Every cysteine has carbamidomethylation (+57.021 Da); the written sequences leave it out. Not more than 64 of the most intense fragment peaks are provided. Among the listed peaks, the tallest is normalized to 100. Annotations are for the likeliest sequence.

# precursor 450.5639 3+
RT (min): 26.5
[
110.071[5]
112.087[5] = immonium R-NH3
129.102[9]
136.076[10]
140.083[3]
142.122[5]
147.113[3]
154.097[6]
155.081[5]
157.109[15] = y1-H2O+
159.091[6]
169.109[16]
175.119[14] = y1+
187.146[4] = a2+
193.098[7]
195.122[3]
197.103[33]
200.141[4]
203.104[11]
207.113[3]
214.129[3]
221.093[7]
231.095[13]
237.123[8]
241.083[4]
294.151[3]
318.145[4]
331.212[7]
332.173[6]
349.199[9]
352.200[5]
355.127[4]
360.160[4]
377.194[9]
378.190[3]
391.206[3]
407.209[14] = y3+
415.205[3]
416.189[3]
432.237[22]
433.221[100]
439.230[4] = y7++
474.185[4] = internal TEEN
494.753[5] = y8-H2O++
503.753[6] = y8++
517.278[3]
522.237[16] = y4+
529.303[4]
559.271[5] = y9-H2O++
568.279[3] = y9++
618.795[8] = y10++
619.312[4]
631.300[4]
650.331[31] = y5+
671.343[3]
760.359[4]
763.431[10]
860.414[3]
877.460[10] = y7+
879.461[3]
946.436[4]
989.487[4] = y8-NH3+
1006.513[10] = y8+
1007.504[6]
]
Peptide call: LTEENIKDTMR
Est. probability: 0.99
PTMs: none; Monoisotopic mass: 1348.6657 Da; Share of listed intensity explained: 29%; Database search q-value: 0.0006

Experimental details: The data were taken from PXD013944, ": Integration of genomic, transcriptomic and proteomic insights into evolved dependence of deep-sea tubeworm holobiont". Experimental condition: organism: Paraescarpia echinospica with endosymbiont; material: trophosome; setting: deep-sea cold seep. enzyme=trypsin. Recorded on LTQ Orbitrap.